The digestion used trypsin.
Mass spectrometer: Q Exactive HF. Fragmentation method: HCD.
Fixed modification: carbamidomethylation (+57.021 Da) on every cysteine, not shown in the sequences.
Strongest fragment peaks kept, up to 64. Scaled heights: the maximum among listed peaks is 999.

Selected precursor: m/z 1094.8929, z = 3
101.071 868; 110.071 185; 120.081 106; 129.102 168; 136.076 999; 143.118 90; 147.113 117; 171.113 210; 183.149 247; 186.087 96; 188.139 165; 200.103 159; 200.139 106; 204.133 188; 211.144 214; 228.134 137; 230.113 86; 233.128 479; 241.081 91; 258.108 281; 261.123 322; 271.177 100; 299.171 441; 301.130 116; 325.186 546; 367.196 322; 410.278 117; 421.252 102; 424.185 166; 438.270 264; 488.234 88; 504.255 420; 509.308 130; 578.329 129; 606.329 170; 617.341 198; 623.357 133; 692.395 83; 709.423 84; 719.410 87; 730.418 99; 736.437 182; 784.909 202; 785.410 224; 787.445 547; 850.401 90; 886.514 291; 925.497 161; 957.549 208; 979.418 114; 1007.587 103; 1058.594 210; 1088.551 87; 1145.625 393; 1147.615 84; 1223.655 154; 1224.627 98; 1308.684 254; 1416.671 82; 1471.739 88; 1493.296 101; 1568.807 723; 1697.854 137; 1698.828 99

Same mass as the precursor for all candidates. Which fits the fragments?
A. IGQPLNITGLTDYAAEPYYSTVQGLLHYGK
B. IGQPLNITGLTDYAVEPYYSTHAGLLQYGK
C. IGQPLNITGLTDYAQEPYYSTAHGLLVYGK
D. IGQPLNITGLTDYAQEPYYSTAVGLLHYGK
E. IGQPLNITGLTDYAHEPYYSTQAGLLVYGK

The answer is D, IGQPLNITGLTDYAQEPYYSTAVGLLHYGK.

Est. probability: 99%
Peak identities:
- 101.071: imm(Q)
- 110.071: imm(H)
- 129.102: y1-H2O
- 136.076: imm(Y)
- 143.118: a2
- 147.113: y1
- 171.113: b2
- 183.149: int(PL-CO)
- 186.087: int(GQ)
- 200.103: int(AQ)
- 200.139: int(LN-CO)
- 204.133: y2
- 211.144: int(PL)
- 228.134: int(LN)
- 230.113: int(QE-CO)
- 233.128: int(PY-CO)
- 258.108: int(QE)
- 261.123: int(PY)
- 271.177: a3
- 299.171: b3
- 301.130: int(HY)
- 325.186: int(PLN)
- 367.196: y3
- 421.252: int(GLLH)
- 424.185: int(PYY)
- 438.270: int(PLNI)
- 504.255: y4
- 509.308: b5
- 606.329: b6-NH3
- 617.341: y5
- 623.357: b6
- 719.410: b7-NH3
- 730.418: y6
- 736.437: b7
- 784.909: y14 2+
- 785.410: y14 2+ isotope
- 787.445: y7
- 886.514: y8
- 957.549: y9
- 1007.587: b10
- 1058.594: y10
- 1145.625: y11
- 1223.655: b12
- 1308.684: y12
- 1471.739: y13
- 1568.807: y14
- 1697.854: y15